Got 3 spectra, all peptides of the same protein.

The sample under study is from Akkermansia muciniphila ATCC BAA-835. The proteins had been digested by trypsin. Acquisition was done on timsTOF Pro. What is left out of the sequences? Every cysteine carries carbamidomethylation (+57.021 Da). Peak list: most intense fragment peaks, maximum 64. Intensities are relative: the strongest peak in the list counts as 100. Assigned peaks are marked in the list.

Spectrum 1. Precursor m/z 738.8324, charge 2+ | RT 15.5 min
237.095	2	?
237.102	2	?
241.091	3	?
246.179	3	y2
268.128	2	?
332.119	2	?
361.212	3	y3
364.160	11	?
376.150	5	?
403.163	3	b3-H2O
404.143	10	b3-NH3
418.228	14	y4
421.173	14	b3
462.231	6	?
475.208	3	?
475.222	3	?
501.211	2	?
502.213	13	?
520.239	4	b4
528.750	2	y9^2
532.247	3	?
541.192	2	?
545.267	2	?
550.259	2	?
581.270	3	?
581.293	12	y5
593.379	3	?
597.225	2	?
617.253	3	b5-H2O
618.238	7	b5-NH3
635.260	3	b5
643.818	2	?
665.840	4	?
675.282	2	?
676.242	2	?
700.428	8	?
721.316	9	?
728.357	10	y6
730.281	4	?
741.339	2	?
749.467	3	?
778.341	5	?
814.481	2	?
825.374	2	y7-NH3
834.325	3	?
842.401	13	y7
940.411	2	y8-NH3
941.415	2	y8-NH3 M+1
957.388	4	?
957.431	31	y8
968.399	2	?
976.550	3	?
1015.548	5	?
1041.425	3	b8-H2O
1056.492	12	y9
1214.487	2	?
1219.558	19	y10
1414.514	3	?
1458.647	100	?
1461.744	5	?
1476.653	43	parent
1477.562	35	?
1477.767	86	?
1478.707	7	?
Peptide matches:
* QEYVDNFYGDVK, 99%

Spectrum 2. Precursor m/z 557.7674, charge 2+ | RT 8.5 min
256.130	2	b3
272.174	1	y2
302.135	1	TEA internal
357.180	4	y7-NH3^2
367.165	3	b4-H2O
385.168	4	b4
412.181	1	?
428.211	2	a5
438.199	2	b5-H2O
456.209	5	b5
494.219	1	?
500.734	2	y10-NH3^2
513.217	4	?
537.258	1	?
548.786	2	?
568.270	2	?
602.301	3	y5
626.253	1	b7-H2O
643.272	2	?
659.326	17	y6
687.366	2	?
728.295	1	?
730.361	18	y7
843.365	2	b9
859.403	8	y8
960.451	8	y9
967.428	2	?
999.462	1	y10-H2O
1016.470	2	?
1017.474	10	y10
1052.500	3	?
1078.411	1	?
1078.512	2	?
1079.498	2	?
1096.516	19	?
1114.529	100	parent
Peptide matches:
* PGTEAGMQAPR, 99%

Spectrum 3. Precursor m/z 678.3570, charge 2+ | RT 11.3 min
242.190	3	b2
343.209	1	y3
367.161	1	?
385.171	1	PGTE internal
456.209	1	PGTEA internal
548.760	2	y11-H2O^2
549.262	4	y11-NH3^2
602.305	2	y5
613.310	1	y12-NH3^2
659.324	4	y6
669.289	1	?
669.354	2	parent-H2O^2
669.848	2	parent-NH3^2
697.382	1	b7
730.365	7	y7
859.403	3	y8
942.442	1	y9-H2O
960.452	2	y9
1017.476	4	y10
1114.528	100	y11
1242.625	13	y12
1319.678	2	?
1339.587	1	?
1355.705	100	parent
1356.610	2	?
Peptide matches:
* LKPGTEAGMQAPR, 99%

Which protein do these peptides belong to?
Thioredoxin domain (Amuc_0147, B2ULU7).

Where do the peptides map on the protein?
QEYVDNFYGDVK (176-187), LKPGTEAGMQAPR (284-296), PGTEAGMQAPR (286-296).

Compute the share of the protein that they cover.
Of 321 residues, they cover 25 (8%).